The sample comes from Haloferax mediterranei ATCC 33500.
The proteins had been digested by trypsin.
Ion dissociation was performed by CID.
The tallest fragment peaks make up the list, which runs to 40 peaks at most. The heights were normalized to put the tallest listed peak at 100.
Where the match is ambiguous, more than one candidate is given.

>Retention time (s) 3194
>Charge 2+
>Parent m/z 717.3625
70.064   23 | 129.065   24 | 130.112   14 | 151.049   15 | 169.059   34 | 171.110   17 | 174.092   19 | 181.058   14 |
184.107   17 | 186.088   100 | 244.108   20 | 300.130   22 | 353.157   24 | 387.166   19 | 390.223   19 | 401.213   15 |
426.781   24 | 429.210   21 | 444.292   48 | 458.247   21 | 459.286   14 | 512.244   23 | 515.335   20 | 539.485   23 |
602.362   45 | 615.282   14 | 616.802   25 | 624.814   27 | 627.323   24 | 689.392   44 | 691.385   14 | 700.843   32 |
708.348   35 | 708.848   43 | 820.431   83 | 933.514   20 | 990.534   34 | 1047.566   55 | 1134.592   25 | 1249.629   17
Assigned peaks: 444.292 is y4, 515.335 is y5, 602.362 is y6, 689.392 is y7, 820.431 is y8, 933.514 is y9, 990.534 is y10, 1047.566 is y11, 1134.592 is y12, 624.814 is y13++, 186.088 is b2, 300.130 is b3, 387.166 is b4, 169.059 is b2-NH3, 708.348 is precursor-H2O++, 708.848 is precursor-NH3++, 129.065 is internal AG
Interpretation: GQNSGGLMSSAGLVR (0.99)
Modifications: none
Formula: C57H100N20O21S
Calculated monoisotopic mass: 1432.7093 Da
Precursor error: +0.8 ppm
Matched intensity: 60%
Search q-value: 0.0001
Precursor neutral mass: 1432.710 Da
Order not fixed by the main ion series: G1-Q2, G12-R15